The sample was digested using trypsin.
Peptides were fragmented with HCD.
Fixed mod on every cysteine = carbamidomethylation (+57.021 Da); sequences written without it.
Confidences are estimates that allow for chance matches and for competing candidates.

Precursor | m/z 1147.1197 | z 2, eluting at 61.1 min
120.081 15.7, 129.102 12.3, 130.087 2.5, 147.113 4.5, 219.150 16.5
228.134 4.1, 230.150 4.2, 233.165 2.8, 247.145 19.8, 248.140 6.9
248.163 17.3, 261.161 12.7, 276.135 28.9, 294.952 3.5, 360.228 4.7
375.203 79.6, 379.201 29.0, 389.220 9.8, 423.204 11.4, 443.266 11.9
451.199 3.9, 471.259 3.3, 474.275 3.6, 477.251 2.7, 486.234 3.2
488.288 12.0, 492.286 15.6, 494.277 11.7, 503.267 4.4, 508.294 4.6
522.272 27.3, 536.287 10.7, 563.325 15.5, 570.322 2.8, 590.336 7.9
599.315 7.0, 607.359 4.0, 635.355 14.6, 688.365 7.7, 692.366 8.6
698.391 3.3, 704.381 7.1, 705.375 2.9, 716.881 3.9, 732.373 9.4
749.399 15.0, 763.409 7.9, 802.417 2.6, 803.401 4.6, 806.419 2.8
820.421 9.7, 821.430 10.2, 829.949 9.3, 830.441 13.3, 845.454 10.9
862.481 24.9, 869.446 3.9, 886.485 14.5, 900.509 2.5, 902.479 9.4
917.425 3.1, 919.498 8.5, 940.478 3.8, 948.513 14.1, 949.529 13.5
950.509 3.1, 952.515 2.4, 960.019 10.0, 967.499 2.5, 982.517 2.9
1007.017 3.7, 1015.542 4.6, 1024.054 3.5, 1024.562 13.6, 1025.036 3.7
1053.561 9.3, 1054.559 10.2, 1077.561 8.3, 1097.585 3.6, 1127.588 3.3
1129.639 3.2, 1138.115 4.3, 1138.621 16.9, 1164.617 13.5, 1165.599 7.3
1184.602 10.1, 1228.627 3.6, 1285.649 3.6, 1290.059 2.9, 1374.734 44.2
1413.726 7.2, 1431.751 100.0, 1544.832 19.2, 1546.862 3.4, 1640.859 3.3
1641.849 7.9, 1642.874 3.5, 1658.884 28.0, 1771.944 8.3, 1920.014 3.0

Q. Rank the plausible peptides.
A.
1. VFQFLNLGPLSEKQEALMTK: 99%

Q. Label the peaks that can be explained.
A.
147.113: y1
248.163: y2
379.201: y3
492.286: y4
563.325: y5
692.366: y6
820.421: y7
948.513: y8
1077.561: y9
1374.734: y12
1431.751: y13
1544.832: y14
1658.884: y15
829.949: y15 2+
886.485: y16 2+
960.019: y17 2+
1024.054: y18 2+
1097.585: y19 2+
247.145: b2
375.203: b3
522.272: b4
635.355: b5
749.399: b6
862.481: b7
919.498: b8
1129.639: b10
129.102: y1-H2O
130.087: y1-NH3
230.150: y2-H2O
474.275: y4-H2O
802.417: y7-H2O
803.401: y7-NH3
1640.859: y15-H2O
1641.849: y15-NH3
821.430: y15-NH3 2+
1015.542: y18-NH3 2+
732.373: b6-NH3
845.454: b7-NH3
902.479: b8-NH3
219.150: a2
494.277: a4
607.359: a5
1138.115: precursor-H2O 2+
228.134: internal-LN
233.165: internal-FL-CO
248.140: internal-FQ-CO
261.161: internal-FL
276.135: internal-FQ
389.220: internal-QFL
423.204: internal-FQF
488.288: internal-FLNL
536.287: internal-FQFL
120.081: F immonium

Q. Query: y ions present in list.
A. y1, y2, y3, y4, y5, y6, y7, y8, y9, y12, y13, y14, y15, y16, y17, y18 and y19.